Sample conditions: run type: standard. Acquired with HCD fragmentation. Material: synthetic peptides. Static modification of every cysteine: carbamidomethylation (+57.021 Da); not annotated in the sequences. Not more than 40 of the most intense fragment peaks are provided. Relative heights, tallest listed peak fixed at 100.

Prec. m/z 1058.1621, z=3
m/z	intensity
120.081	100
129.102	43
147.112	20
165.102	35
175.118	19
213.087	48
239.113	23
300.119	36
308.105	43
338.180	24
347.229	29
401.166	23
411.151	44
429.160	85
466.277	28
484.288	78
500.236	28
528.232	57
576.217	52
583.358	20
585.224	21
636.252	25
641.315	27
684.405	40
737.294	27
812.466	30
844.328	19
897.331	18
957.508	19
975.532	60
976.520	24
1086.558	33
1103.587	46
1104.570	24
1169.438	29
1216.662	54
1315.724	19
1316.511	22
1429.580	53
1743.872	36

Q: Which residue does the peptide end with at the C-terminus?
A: K = lysine.

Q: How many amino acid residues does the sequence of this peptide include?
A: Peptide length = 27 residues.

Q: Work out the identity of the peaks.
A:
  120.081 immonium F
  429.160 int(PDSE)
  484.288 y4+
  975.532 y8+
  528.232 int(PDSEV)
  1216.662 y10+
  1429.580 b12+
  576.217 b10-H2O++
  213.087 int(PD)
  1103.587 y9+
  308.105 b2+
  129.102 y1-H2O+
  684.405 y6+
  1743.872 y15+
  300.119 int(PDS)
  1086.558 y9-NH3+
  812.466 y7+
  347.229 y3+
  1169.438 b10+
  466.277 y4-H2O+
  641.315 int(PDSEVI)
  737.294 b6+
  338.180 int(TVH)
  239.113 int(HT)
  1316.511 b11+
  585.224 b10++
  147.112 y1+
  583.358 y5+
  1315.724 y11+
  957.508 y8-H2O+
  897.331 b7+

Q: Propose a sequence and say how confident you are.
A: FCGDKECGNTFLPDSEVIQYQTVHTVK - 0.99

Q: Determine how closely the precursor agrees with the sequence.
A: Against the calculated m/z of 1058.1620, the error is +0.1 ppm.

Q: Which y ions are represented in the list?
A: y1, y3, y4, y5, y6, y7, y8, y9, y10, y11 and y15.

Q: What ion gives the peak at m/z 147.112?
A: The ion at m/z 147.112 is y1+, corresponding to the last residue (K), charge 1+.